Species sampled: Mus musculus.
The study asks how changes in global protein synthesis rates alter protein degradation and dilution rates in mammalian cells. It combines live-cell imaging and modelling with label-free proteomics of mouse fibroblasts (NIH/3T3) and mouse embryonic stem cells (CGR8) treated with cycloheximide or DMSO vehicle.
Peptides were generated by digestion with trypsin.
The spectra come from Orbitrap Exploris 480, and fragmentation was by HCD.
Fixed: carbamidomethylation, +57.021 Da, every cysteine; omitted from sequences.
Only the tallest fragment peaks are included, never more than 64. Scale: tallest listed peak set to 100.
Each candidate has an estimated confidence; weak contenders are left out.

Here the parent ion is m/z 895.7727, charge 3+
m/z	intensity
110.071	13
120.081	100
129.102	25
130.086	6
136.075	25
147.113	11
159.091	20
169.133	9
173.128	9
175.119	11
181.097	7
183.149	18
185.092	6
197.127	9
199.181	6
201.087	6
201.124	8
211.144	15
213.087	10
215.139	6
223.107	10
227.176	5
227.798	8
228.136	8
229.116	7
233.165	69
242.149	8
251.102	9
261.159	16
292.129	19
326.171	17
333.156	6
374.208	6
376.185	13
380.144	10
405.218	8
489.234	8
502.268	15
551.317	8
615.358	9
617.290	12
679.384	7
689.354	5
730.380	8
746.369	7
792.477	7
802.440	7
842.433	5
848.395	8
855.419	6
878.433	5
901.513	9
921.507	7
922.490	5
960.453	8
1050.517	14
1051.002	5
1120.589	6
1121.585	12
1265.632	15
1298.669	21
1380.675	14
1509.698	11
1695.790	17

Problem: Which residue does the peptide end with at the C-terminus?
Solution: It is lysine (K).

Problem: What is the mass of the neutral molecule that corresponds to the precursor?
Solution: The m/z less the proton mass (1.00728), all multiplied by 3, is 2684.296 Da.

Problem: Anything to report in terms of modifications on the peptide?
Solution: No, none to report.

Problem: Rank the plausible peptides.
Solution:
1. FIDPIYQIWEDGSAEELQEFKK (prob. 0.99)

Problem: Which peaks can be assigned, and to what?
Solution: 147.113 = y1 | 551.317 = y4 | 679.384 = y5 | 792.477 = y6 | 921.507 = y7 | 1121.585 = y9 | 1265.632 = y11 | 1380.675 = y12 | 1509.698 = y13 | 1695.790 = y14 | 848.395 = y14++ | 1050.517 = y17++ | 261.159 = b2 | 376.185 = b3 | 129.102 = y1-H2O | 130.086 = y1-NH3 | 960.453 = y16-NH3++ | 233.165 = a2 | 183.149 = int. PI-CO | 185.092 = int. DP-CO | 201.087 = int. AE | 211.144 = int. PI | 213.087 = int. DP | 242.149 = int. QI | 292.129 = int. YQ | 326.171 = int. IDP | 374.208 = int. PIY | 489.234 = int. DPIY | 502.268 = int. PIYQ | 120.081 = immonium F | 136.075 = immonium Y | 159.091 = immonium W

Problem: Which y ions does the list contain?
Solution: y1, y4, y5, y6, y7, y9, y11, y12, y13, y14 and y17.

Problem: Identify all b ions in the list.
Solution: b2 and b3.

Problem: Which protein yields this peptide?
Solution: RNA polymerase I-specific transcription initiation factor RRN3 (Rrn3, B2RS91), residues 571 to 592.